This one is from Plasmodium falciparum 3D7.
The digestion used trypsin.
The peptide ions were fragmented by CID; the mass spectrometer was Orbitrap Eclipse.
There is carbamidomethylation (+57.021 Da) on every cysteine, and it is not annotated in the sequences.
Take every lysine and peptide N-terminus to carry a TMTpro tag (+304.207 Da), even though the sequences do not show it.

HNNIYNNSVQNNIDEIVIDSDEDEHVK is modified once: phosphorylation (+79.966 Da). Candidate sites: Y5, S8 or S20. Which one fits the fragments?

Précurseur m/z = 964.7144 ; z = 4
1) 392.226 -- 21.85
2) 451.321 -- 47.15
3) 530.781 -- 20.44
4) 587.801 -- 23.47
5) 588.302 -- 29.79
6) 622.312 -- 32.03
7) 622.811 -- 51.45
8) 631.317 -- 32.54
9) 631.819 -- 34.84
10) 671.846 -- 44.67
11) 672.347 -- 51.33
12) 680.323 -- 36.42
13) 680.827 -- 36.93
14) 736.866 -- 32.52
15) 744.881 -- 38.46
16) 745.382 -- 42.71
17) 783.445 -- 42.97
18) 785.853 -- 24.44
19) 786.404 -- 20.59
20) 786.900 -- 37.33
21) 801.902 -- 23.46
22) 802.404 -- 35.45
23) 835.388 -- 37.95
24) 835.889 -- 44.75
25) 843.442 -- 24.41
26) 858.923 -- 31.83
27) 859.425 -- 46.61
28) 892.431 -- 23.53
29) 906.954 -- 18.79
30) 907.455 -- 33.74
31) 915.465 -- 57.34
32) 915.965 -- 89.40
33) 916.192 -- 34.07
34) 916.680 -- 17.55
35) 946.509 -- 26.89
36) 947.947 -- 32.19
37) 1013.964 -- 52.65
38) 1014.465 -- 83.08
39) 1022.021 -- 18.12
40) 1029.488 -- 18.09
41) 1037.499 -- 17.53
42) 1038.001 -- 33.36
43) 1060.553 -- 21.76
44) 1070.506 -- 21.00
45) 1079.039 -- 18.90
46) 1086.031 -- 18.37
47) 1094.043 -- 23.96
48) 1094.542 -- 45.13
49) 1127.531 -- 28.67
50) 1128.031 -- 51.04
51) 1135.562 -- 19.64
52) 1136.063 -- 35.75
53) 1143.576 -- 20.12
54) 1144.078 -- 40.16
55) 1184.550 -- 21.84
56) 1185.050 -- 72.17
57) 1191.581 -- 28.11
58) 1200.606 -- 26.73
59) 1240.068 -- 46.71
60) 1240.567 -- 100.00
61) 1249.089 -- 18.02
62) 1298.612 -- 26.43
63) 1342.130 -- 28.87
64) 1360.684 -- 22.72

The site that agrees with b10++ at 744.881, b13++ at 915.465 and y14++ at 1013.964 is S20 and not S8. Modification at S20 explains b10++ at 744.881, b13++ at 915.465 and y14++ at 1013.964; modification at Y5 does not. So it is S20: HNNIYNNSVQNNIDEIVIDS(ph)DEDEHVK.

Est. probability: 0.99
Peak annotations: y1+ 451.321, y7++ 588.302, y10++ 785.853, y11++ 835.388, y14++ 1013.964, y15++ 1070.506, y16++ 1127.531, y17++ 1184.550, b4+ 783.445, b4++ 392.226, b5+ 946.509, b6+ 1060.553, b6++ 530.781, b7++ 587.801, b8++ 631.317, b9+ 1360.684, b10++ 744.881, b11++ 801.902, b12++ 858.923, b13++ 915.465, b15++ 1037.499, b16++ 1094.043, b17++ 1143.576, y9-H3PO4++ 680.323, y10-H3PO4++ 736.866, y11-H3PO4++ 786.404, y13-H3PO4++ 907.455, y13-NH3++ 947.947, y17-H3PO4++ 1135.562, y18-NH3++ 1240.068, b8-H2O++ 622.312, b9-H2O++ 671.846, b13-NH3++ 906.954, b8++ iso1 631.819, b9-H2O++ iso1 672.347, y9-H3PO4++ iso1 680.827, b10++ iso1 745.382, y11-H3PO4++ iso1 786.900, b11++ iso1 802.404, y11++ iso1 835.889, b12++ iso1 859.425, b13++ iso1 915.965, y14++ iso1 1014.465, b15++ iso1 1038.001, b16++ iso1 1094.542, y16++ iso1 1128.031, y17-H3PO4++ iso1 1136.063, b17++ iso1 1144.078, y18-NH3++ iso1 1240.567